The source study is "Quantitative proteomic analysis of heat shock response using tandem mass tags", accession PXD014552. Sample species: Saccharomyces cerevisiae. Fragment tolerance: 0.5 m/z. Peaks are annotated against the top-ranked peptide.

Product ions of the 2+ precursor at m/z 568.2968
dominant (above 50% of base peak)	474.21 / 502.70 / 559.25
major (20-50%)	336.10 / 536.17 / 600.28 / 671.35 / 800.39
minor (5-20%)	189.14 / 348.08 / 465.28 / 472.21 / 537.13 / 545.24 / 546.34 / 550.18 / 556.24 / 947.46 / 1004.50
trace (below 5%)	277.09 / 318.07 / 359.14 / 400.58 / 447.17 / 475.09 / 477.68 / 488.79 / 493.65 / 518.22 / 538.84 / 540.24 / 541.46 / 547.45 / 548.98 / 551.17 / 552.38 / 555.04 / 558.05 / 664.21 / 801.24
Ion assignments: 559.25 -> prec-18^2, 800.39 -> b5, 536.17 -> y5, 336.10 -> y3, 600.28 -> b3, 671.35 -> b4, 465.28 -> y4, 947.46 -> b6, 1004.50 -> b7, 472.21 -> b2, 537.13 -> y5 13C, 189.14 -> y2, 664.21 -> y6, 447.17 -> y4-18, 801.24 -> b5 13C, 359.14 -> b1, 518.22 -> y5-18, 318.07 -> y3-18
First choice: [+229.1629]-ELQAEM[+15.9949]GL, 0.99
Calculated mass: 1134.5794 Da | Mass error: -0.3 ppm | Bonds covered: 7 of 7 | Observed mass: 1134.579 Da | Residues whose order the peaks leave open: none